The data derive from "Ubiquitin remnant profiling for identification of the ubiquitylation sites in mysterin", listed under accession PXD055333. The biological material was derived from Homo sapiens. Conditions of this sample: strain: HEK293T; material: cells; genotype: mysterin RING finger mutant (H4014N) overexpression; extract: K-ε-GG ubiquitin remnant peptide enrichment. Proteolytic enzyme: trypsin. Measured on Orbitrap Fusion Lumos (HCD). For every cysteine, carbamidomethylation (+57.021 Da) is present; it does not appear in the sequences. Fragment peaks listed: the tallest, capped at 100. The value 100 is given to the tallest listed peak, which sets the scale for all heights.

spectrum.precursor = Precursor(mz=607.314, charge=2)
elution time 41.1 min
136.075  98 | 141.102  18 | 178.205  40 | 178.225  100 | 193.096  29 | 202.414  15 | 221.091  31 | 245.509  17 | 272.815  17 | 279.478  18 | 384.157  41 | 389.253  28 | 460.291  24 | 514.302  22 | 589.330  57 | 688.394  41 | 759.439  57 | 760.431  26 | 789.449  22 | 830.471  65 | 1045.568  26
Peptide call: GYYAAVEAK(gg)K [60%]; alternatively GYYAAVEAKK(gg) [35%]
The site of the modification is ambiguous.
Protein match: Superkiller complex protein 2 (SKIC2, Q15477) | Organism: Homo sapiens | Precursor neutral mass: 1212.613 Da
Fragment assignments, assuming the first:
  136.075 immonium Y
  193.096 a2
  221.091 b2
  384.157 b3
  389.253 y2
  460.291 y3
  589.330 y4
  688.394 y5
  759.439 y6
  830.471 y7